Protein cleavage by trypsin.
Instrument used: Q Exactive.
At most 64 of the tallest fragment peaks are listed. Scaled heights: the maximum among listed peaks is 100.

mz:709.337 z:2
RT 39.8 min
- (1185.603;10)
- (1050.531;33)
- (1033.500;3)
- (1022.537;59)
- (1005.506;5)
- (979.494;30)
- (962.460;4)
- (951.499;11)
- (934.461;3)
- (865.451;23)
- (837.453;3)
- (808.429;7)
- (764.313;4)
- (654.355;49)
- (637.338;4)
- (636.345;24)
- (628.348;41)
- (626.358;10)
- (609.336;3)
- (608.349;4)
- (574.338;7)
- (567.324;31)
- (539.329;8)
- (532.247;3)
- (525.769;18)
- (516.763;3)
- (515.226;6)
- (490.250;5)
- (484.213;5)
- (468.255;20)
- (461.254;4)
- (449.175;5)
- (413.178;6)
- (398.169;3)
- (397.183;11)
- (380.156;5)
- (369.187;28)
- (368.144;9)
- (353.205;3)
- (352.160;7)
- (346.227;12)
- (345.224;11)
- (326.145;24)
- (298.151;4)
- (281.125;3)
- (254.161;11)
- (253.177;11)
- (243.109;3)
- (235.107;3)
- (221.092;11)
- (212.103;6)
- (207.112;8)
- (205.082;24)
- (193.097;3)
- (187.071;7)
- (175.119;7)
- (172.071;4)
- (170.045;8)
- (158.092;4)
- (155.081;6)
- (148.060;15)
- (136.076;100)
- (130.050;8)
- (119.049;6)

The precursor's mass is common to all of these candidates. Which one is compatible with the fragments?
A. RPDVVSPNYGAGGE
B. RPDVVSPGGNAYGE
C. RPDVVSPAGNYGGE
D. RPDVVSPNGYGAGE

It's B: RPDVVSPGGNAYGE. The b and y ion matches total 9 for A, 15 for B, 8 for C and 9 for D.

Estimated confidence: 99%
Fragment ions: 130.050 [y1-H2O] | 136.076 [imm. Y] | 148.060 [y1] | 155.081 [internal PG] | 172.071 [internal GN] | 187.071 [y2-H2O] | 193.097 [internal YG-CO] | 205.082 [y2] | 207.112 [internal AY-CO] | 212.103 [internal PGG] | 221.092 [internal YG] | 235.107 [internal AY] | 243.109 [internal GNA] | 254.161 [b2] | 326.145 [internal PGGN] | 352.160 [b3-NH3] | 368.144 [y3] | 369.187 [b3] | 397.183 [internal PGGNA] | 468.255 [b4] | 490.250 [b10++] | 516.763 [b11-H2O++] | 525.769 [b11++] | 539.329 [a5] | 567.324 [b5] | 626.358 [a6] | 636.345 [b6-H2O] | 654.355 [b6] | 764.313 [y8] | 808.429 [b8] | 837.453 [a9] | 865.451 [b9] | 951.499 [a10] | 962.460 [b10-NH3] | 979.494 [b10] | 1022.537 [a11] | 1033.500 [b11-NH3] | 1050.531 [b11]